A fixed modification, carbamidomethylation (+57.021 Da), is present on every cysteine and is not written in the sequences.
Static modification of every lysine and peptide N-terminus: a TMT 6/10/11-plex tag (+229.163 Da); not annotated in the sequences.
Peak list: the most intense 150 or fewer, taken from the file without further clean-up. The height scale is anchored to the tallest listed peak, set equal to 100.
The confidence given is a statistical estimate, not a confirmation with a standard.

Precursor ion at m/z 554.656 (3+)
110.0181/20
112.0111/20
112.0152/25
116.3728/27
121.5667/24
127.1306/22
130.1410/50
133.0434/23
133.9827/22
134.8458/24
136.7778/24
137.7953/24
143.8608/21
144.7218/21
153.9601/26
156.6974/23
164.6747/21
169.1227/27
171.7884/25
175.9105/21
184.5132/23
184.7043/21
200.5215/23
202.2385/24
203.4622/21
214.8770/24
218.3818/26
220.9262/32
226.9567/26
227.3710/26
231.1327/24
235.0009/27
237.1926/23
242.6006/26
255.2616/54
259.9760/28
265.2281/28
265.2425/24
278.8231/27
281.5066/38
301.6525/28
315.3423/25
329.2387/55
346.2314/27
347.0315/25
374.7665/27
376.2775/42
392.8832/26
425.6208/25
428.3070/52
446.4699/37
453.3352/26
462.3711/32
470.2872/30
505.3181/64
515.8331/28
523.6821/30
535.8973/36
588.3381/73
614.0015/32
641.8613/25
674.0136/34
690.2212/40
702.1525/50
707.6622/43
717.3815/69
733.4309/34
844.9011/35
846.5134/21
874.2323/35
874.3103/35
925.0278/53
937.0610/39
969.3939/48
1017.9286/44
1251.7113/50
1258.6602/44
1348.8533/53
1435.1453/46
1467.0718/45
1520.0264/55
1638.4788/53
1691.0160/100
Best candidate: VVCEVLDLEK
Estimated confidence: 99%
Could also be: nothing close
Chemical formula: C68[13C]8H130N14[15N]2O22S
Bonds covered: 8 of 9
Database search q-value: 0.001
Protein's organism: Mytilus galloprovincialis
Stretches of unproven order: D7-L8
Labelled peaks: {"127.1306": "reporter ion", "130.1410": "reporter ion", "133.0434": "immonium C(cam)", "329.2387": "b1+", "376.2775": "y1+", "428.3070": "b2+", "505.3181": "y2+", "588.3381": "b3+", "717.3815": "b4+", "733.4309": "y4+", "846.5134": "y5+"}

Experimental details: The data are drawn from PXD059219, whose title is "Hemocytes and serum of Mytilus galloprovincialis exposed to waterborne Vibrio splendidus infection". Species sampled: Mytilus galloprovincialis. Conditions of this sample: run type: fraction series; material: hemocytes; tmt mix: 5 control and 5 Vibrio splendidus infected pools; fraction: high pH fraction 4. The digesting enzyme was trypsin. Spectrometer: LTQ Orbitrap Elite.